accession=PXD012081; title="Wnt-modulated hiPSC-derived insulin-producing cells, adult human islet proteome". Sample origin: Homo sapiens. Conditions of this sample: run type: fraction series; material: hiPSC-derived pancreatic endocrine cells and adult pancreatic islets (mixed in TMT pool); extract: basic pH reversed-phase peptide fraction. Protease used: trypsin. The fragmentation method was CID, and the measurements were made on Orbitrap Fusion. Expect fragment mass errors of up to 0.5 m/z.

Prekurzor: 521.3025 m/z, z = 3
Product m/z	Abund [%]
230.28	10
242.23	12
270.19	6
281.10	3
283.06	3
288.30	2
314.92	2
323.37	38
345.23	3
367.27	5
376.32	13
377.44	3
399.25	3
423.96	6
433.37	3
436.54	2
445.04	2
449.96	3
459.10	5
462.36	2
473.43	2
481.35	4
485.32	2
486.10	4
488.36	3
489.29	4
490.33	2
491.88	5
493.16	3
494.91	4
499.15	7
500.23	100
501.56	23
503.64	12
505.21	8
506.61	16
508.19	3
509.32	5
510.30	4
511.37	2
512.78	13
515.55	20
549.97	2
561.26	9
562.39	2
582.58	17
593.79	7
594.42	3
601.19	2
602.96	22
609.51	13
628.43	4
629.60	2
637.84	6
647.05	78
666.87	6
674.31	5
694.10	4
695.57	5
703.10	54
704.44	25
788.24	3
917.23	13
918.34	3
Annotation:
376.32,y1+ +K[+229.1629]
323.37,y3++ +LR
501.56,y6++ +LNE
609.51,y8++ +SE
345.23,b1+ +[+229.1629]-D
561.26,b3+ +SE
674.31,b4+ +L
788.24,b5+ +N
917.23,b6+ +E
593.79,b8++ +LR
506.61,b7-H2O++
377.44,y1+ 13C
562.39,b3+ 13C
918.34,b6+ 13C
Best hit: [+229.1629]-DSELNELRK[+229.1629]
Posterior probability: 95%
Modified residues: a TMT 6/10/11-plex tag on the N-terminus and a TMT 6/10/11-plex tag on K9; Elemental formula: C61[13C]8H118N16[15N]2O22; Monoisotopic mass: 1560.8877 Da; Intensity explained: 23%; Backbone bonds with an ion: 6 of 8; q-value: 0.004; Protein match: Neuron navigator 2 (NAV2, Q8IVL1); Residues: 1746-1754; Species: Homo sapiens; Measured neutral mass: 1560.886 Da; Order not shown by the fragments: S2-E3, L7-R8